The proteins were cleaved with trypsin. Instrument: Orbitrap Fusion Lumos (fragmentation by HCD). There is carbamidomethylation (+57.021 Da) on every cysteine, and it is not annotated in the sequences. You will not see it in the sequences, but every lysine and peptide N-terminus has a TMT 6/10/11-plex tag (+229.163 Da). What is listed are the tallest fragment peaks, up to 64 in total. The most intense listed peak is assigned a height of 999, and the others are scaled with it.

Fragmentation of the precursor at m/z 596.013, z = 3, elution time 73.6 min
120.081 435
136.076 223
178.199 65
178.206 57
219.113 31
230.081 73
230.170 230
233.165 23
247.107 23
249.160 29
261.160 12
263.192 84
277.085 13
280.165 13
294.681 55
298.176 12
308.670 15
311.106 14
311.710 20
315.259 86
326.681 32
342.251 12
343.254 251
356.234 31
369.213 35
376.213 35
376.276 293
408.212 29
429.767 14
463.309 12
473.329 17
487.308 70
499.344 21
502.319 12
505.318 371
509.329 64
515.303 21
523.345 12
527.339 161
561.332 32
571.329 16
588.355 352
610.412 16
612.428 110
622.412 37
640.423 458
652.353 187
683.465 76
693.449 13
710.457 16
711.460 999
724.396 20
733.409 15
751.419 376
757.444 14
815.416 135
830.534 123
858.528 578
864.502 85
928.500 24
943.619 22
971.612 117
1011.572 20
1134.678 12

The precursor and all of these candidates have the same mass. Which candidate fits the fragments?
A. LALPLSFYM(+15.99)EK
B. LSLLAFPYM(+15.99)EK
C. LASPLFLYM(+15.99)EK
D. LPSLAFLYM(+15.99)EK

Option: D; peptide: LPSLAFLYM(+15.99)EK. The b and y ions that match come to 9 for A, 9 for B, 12 for C and 14 for D.

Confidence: confident
Peak assignments:
Imm-F	120.081
Imm-Y	136.076
int. AF	219.113
tag ion	230.170
int. FL-CO	233.165
int. FL	261.160
int. M(+15.99)E	277.085
int. PSL-H2O	280.165
y3-CH4SO^2	294.681
int. PSL	298.176
int. YM(+15.99)	311.106
a1	315.259
y3^2	326.681
b1	343.254
int. PSLA	369.213
y4-CH4SO^2	376.213
y1	376.276
y4^2	408.212
y2-H2O	487.308
a3	499.344
y2	505.318
b3-H2O	509.329
b3	527.339
y3-CH4SO	588.355
a4	612.428
b4-H2O	622.412
b4	640.423
y3	652.353
a5	683.465
b5-H2O	693.449
b5	711.460
y4-CH4SO	751.419
y4	815.416
a6	830.534
b6	858.528
y5-CH4SO	864.502
y5	928.500
a7	943.619
b7	971.612
y6-CH4SO	1011.572
b8	1134.678